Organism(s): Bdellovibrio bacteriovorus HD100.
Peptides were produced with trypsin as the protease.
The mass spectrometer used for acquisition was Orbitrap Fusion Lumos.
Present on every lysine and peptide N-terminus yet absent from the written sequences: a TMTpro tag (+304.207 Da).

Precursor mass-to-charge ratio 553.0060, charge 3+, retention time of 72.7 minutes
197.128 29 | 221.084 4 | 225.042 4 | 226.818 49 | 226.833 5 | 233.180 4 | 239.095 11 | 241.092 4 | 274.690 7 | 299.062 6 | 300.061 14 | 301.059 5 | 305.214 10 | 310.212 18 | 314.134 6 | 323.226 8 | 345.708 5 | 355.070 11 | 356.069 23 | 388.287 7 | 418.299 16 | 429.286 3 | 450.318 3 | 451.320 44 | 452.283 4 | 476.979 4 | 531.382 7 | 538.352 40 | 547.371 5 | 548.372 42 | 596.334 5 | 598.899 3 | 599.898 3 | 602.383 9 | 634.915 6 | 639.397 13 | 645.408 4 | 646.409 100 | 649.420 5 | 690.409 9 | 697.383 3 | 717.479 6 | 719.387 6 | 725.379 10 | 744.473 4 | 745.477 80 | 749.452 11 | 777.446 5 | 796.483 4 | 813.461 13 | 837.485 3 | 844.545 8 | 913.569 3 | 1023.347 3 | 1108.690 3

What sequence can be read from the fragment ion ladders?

The precursor sits at m/z 553.0060 with charge 3+, so the neutral mass is 1655.996 Da.

y ions: C-terminus first, starting mass water plus a proton (19.018):
y1 451.320: +432.302 = K(+304.21)
y2 538.352: +87.032 = S
y3 639.397: +101.045 = T
y5 813.461: +174.064 = a gap, perhaps A + C, or S + S
The gap from the last y ion to the whole peptide (MH+) is 843.54, which corresponds to a gap, not read here

Take a proton (1.007) as the start and read the b series from the N-terminus:
b1 418.299: +417.292 = L/I with the terminal +304.21
b2 531.382: +113.083 = L/I
b3 646.409: +115.027 = D
b4 745.477: +99.068 = V
b5 844.545: +99.068 = V

The steps fix LLDVV[174.064 Da]TSK, where a mass stands for residues that they leave open. Leu and Ile weigh the same, so both are written L.

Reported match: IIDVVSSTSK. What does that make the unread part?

174.064: SS, 174.064 by calculation
Peptide mass: 1655.995 Da (calculated).

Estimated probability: 99%
Ions assigned: 646.409 b3; 745.477 b4; 451.320 y1; 538.352 y2; 418.299 b1; 639.397 y3; 813.461 y5; 305.214 intact tag; 844.545 b5; 531.382 b2; 717.479 a4; 913.569 b6-H2O